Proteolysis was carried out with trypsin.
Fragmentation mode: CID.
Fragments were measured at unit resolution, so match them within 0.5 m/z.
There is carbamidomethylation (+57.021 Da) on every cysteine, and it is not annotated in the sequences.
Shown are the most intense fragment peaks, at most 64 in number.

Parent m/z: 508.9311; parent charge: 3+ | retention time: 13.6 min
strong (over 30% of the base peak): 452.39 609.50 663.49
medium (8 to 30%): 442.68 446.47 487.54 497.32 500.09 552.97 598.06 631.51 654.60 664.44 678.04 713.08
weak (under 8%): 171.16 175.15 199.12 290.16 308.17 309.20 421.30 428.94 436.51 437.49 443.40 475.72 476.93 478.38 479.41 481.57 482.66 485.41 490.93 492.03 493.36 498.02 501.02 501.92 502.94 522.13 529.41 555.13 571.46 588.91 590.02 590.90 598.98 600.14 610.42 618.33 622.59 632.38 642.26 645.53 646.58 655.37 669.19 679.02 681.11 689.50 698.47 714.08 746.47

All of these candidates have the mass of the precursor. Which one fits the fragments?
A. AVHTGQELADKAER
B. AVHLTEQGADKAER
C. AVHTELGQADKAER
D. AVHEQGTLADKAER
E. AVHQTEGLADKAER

Option B, AVHLTEQGADKAER.

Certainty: secure
Fragment annotation:
175.15,y1
689.50,y6
746.47,y7
552.97,y10^2+
609.50,y11^2+
678.04,y12^2+
452.39,y12^3+
171.16,b2
308.17,b3
421.30,b4
290.16,b3-H2O